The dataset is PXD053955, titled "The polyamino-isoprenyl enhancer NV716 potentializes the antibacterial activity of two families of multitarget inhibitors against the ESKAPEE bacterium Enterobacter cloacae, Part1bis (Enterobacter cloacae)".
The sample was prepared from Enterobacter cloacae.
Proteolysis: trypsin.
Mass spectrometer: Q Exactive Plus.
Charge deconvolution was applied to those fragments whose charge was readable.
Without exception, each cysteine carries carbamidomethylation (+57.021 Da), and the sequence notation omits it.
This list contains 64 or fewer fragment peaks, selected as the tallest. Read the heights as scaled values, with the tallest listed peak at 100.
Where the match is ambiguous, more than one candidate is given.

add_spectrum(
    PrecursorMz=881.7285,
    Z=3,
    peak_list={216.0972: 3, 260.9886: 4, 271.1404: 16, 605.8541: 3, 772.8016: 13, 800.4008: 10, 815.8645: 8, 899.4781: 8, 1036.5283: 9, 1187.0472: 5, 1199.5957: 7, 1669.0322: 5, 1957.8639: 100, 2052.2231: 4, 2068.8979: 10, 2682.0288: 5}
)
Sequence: NGVNTAEPTEDNSDYHVTTSQHAR (90%)
Mods: none
Calculated monoisotopic mass: 2642.1593 Da
Precursor error: +1.6 ppm
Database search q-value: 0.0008
Precursor neutral mass: 2642.164 Da
Residues the ladder does not order: N1-V3, N4-E7, P8-E10, D11-D14, T18-R24
Peak assignments: [(216.0972, "int. NT"), (271.1404, "b3"), (800.4008, "y7"), (815.8645, "y14++"), (899.4781, "y8"), (1036.5283, "y9"), (1199.5957, "y10"), (1957.8639, "y17"), (2068.8979, "y18-H2O")]